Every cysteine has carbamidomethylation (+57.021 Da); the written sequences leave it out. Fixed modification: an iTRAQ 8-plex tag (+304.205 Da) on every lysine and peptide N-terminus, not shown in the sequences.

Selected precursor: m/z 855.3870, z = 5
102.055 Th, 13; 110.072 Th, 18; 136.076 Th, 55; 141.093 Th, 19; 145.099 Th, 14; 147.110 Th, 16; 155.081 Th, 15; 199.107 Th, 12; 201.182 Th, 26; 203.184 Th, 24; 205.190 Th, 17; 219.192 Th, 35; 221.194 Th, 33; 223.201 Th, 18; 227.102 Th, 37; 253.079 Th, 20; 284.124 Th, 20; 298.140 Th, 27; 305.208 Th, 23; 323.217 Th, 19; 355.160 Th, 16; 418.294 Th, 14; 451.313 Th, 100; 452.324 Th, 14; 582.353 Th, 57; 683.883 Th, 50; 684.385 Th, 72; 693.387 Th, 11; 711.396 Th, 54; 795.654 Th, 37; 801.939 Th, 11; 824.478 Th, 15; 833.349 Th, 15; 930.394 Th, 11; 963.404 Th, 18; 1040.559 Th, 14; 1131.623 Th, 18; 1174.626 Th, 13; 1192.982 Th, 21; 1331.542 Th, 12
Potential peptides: {"N[Deamidated]WGHHWNEN[Deamidated]GASDNPCSDIYAGPEAFSEIEMK": "unlikely", "NWGHHWN[Deamidated]EN[Deamidated]GASDNPCSDIYAGPEAFSEIEMK": "unlikely", "NWGHHWNEN[Deamidated]GASDN[Deamidated]PCSDIYAGPEAFSEIEMK": "unlikely", "N[Deamidated]WGHHWN[Deamidated]ENGASDNPCSDIYAGPEAFSEIEMK": "unlikely"}
Same sequence; the site is what is uncertain.
Peak assignments (top candidate):
* 102.055 = imm(E)
* 110.072 = imm(H)
* 136.076 = imm(Y)
* 155.081 = int(GP)
* 199.107 = int(PE-CO)
* 227.102 = int(PE)
* 284.124 = int(GPE)
* 298.140 = int(PEA)
* 355.160 = int(AGPE)
* 451.313 = y1+
* 582.353 = y2+
* 693.387 = y3-H2O+
* 711.396 = y3+
* 795.654 = b18+++
* 824.478 = y4+
* 833.349 = b19+++
* 930.394 = b22+++
* 963.404 = b14++
* 1040.559 = y6+
* 1192.982 = b18++

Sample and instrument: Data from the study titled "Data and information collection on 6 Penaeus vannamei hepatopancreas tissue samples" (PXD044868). The material is from Penaeus vannamei. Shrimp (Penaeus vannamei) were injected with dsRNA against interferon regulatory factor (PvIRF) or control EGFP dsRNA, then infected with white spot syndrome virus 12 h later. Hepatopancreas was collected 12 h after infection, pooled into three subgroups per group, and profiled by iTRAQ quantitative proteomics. The proteins were cleaved with trypsin. The spectra were recorded on Q Exactive HF.